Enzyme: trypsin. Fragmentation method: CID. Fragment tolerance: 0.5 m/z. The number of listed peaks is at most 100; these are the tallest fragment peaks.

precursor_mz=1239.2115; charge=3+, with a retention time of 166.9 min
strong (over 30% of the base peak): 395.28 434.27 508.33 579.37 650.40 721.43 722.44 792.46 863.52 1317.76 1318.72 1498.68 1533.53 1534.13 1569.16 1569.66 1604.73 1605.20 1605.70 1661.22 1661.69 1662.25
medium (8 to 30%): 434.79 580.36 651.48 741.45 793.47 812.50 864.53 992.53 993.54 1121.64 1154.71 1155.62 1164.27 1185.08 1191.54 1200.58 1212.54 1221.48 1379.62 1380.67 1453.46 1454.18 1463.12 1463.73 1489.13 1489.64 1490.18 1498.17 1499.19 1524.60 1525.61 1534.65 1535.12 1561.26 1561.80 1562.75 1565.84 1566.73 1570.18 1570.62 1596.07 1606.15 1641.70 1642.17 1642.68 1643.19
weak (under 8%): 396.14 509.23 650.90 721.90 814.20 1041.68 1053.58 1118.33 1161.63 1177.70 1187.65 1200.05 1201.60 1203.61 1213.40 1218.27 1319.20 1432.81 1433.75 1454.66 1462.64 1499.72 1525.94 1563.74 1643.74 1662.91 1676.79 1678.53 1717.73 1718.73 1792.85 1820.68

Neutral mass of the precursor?
From (m/z − 1.00728) × 3 we get 3714.613 Da.

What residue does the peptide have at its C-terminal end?
R, arginine.

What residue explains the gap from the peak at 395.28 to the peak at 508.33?
A gap of 113.05 fits leucine or isoleucine (L/I), residue mass 113.08.

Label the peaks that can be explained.
y5 at 579.37, b1 at 434.27, b28 2+ at 1661.69, y6 at 650.40, y7 at 721.43, b9 at 1317.76, b27 2+ at 1604.73, b25 2+ at 1534.13, y3 at 395.28, y8 at 792.46, b26 2+ at 1569.16, y4 at 508.33, b9 iso1 at 1318.72, y9 at 863.52, b11 at 1561.80, y13 at 1379.62, b8 at 1154.71, y5 iso1 at 580.36, y8 iso1 at 793.47, b4 at 741.45, y11 at 1121.64, b8 iso1 at 1155.62, b24 2+ at 1498.17, y10 at 992.53, y9 iso1 at 864.53, y15 iso1 at 1566.73, y30 2+ at 1642.17, y15 at 1565.84, b11 iso1 at 1562.75, y13 iso1 at 1380.67, b24-H2O 2+ at 1489.13, y10 iso1 at 993.54, b5 at 812.50, b23 2+ at 1462.64, y22 2+ at 1200.05, y4 iso1 at 509.23, y17-NH3 at 1792.85, b7 at 1041.68, b10 at 1432.81, y3 iso1 at 396.14

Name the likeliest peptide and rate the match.
[TMTpro]-EPPLADNLYDEDDDDEGEEEEEAAAAAIGYR, probability 99%

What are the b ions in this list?
b1, b4, b5, b7, b8, b9, b10, b11, b23, b24, b25, b26, b27 and b28.

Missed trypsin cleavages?
No missed cleavages.

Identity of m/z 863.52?
The ion observed at m/z 863.52 is y9. It represents the last 9 residues (AAAAAIGYR), charge 1+.

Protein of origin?
NAD-dependent protein deacetylase sirtuin-1 (SIRT1, Q96EB6), residues 113 to 143.